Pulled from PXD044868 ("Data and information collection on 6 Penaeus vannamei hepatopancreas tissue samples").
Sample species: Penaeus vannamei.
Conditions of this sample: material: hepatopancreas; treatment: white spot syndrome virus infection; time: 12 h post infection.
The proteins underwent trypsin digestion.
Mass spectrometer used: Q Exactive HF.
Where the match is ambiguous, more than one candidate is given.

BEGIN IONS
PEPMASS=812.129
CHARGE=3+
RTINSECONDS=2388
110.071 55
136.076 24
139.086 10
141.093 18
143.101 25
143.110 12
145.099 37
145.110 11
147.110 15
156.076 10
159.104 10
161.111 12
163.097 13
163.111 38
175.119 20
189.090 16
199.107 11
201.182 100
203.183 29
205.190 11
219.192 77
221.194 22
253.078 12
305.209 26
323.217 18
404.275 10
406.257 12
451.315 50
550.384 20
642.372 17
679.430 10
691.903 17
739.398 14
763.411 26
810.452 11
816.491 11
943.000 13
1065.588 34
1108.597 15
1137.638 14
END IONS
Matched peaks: 451.32 = y1; 550.38 = y2; 679.43 = y3; 816.49 = y4; 406.26 = b1; 763.41 = b4; 943.00 = b10++; 110.07 = imm. H; 305.21 = whole tag
Best candidate: [+304.2054]-TLEDK[+304.2054]FFEHEVK[+304.2054]
Estimated probability: 0.99
Calculated mass: 2433.3672 Da | Matched intensity: 25% | Backbone bonds with an ion: 6 of 11 | Species: Penaeus vannamei | Order not fixed by the main ion series: L2-D4, K5-E8